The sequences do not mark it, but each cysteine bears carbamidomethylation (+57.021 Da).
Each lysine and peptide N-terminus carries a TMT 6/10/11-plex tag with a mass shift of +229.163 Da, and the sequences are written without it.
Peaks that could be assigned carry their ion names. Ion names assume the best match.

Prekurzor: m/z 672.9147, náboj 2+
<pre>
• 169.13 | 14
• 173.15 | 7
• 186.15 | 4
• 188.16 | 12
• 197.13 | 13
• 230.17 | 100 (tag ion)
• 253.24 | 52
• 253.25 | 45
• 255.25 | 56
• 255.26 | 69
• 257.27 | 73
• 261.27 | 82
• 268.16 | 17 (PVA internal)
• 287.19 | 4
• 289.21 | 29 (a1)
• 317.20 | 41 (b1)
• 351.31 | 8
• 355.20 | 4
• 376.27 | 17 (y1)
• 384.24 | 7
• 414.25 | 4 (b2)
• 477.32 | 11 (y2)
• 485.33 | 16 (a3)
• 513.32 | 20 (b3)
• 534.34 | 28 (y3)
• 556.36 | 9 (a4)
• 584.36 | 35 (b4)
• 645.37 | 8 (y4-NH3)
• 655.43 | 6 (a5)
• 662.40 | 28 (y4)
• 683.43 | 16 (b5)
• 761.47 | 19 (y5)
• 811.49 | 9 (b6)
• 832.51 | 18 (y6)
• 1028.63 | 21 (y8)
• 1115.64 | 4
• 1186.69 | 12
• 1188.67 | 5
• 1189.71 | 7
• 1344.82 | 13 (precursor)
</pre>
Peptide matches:
1) SPVAVQGTK | high, 99%
PTMs: only the fixed ones
Formula: C54[13C]8H107N13[15N]2O17
Calculated mass: 1343.8178 Da
Matched intensity: 49%
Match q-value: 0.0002
Protein: Delta(3,5)-Delta(2,4)-dienoyl-CoA isomerase, mitochondrial (MGAL_10B055141, A0A8B6EPU1)
Order taken from the database: none

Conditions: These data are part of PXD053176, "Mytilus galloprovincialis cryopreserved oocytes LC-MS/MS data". The sample was taken from Mytilus galloprovincialis. Recorded for this sample: material: oocytes; multiplexed conditions: seawater control, DMSO 1.5 M, ethylene glycol 1.5 M, each cryoprotectant with flash freezing or monitored slow freezing; fraction: 5. Digestion enzyme: trypsin. Analysis was carried out on LTQ Orbitrap Elite.